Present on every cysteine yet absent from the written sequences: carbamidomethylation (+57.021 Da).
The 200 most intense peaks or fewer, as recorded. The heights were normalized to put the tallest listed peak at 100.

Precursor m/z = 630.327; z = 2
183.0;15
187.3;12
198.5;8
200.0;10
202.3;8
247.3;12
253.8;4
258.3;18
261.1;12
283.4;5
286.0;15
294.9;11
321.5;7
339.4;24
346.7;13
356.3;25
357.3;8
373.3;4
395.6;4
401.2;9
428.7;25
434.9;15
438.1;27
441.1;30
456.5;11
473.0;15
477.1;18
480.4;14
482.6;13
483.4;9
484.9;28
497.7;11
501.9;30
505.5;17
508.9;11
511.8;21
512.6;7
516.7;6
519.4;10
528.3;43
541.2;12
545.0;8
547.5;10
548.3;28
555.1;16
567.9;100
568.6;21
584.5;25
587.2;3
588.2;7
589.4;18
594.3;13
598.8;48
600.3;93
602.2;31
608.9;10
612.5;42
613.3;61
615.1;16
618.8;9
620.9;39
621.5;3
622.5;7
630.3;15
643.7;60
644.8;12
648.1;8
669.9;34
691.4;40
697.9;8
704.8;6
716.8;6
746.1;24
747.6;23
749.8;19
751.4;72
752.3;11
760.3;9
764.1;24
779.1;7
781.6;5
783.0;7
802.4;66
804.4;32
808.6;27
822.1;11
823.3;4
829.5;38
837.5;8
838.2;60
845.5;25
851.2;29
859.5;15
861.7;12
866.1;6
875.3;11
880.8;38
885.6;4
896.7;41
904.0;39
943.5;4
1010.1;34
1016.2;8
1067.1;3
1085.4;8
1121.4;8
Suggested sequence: EGAVVIDVGMNR
Confidence: probable
PTMs: none | Molecular formula: C52H90N16O18S | Calculated monoisotopic mass: 1258.6340 Da | Intensity explained: 7% | Backbone bonds with an ion: 5 of 11 | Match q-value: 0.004 | Measured neutral mass: 1258.639 Da | Residues the ladder does not order: E1-A3, D7-V8, G9-N11
Fragment annotation: b3 = 258.3 | y4 = 477.1 | y9^2+ = 501.9 | p-H2O^2+ = 621.5 | y6 = 691.4 | y7 = 804.4 | a10 = 943.5 | b11 = 1085.4

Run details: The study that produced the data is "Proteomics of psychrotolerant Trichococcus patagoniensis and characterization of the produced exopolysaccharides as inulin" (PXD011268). This one is from Trichococcus patagoniensis. Sample details: strain: DSM 18806T; material: cells; treatment: growth at 30 °C; extract: French press lysate, in-gel tryptic digest; fraction: gel slice c. Proteolysis: trypsin. Mass spectrometer: LTQ Orbitrap. Fragmentation method: CID. Fragment tolerance: 0.5 m/z.